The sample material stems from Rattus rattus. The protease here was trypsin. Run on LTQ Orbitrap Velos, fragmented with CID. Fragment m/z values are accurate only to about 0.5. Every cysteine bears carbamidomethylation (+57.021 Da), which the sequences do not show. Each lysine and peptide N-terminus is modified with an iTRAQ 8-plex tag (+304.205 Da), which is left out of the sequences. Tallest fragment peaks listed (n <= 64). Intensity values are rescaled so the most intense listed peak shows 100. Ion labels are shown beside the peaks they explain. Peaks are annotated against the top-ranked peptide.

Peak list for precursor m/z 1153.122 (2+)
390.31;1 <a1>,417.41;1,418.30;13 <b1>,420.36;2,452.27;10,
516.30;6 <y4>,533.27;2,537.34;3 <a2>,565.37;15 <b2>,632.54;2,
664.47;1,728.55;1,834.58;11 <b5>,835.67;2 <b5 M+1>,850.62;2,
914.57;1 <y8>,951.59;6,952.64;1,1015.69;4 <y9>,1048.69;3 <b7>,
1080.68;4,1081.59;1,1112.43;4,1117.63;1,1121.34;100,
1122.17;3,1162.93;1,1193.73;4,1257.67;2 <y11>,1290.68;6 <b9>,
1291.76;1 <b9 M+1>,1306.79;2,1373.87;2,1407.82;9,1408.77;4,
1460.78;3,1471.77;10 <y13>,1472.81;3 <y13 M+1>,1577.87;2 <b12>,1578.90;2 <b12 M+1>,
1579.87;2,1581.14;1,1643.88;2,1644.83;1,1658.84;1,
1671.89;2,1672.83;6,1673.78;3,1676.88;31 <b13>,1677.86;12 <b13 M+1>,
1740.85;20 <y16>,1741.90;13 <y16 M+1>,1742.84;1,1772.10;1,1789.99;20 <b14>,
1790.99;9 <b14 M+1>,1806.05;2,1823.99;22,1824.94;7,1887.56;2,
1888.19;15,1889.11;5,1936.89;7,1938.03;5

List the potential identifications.
IFPGDTILETGEVIPPM[Oxidation]R
Probability correct: 99%
Alternative assignments: -

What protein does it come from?
NADH dehydrogenase [ubiquinone] 1 beta subcomplex subunit 6 (Ndufb6, A6IIR1, Rattus norvegicus), residues 104 to 121.